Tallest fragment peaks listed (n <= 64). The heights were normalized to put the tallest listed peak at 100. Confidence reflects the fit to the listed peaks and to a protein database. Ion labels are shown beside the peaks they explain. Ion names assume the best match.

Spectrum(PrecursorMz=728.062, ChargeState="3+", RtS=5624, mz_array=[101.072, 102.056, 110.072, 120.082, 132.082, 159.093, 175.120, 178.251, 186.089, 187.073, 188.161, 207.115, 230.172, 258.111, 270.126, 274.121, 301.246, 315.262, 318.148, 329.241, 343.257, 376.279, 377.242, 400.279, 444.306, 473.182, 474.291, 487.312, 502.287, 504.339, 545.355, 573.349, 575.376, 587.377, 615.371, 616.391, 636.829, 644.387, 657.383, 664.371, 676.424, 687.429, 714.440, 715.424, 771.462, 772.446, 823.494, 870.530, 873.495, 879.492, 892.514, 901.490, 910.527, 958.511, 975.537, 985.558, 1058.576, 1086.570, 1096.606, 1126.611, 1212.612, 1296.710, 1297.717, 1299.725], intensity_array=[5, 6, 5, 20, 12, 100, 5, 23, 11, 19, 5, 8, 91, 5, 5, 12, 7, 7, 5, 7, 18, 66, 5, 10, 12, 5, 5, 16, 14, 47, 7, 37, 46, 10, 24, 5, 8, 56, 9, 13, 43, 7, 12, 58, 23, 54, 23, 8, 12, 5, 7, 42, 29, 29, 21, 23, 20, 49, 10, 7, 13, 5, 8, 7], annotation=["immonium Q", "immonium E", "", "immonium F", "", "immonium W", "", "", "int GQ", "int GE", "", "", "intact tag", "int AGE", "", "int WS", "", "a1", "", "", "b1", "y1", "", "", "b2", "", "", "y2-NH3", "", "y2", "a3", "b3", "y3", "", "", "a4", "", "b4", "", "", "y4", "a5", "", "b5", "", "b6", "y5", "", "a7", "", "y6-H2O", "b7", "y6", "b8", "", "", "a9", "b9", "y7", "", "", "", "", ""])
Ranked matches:
#1 (+229.16)-LTEAAGEGQWSFTAQK(+229.16) (confident)
Chemical formula: C92[13C]8H154N22[15N]2O30
Theoretical neutral mass: 2181.1472 Da
Explained intensity: 76%
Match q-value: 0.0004
From protein: ResB family protein (Dhaf_3358, B8G2M6)
Residues: 139-154
Organism: Desulfitobacterium hafniense
Neutral mass: 2181.164 Da

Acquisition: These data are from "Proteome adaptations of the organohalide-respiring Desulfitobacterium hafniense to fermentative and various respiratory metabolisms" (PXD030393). Sample species: Desulfitobacterium hafniense DCB-2. Recorded for this sample: strain: DCB-2; material: cells; extract: OFF-Gel peptide fraction; fraction: 02. Protease for the digest: trypsin. Peptides were fragmented with HCD and the spectra were recorded on Orbitrap Fusion Lumos.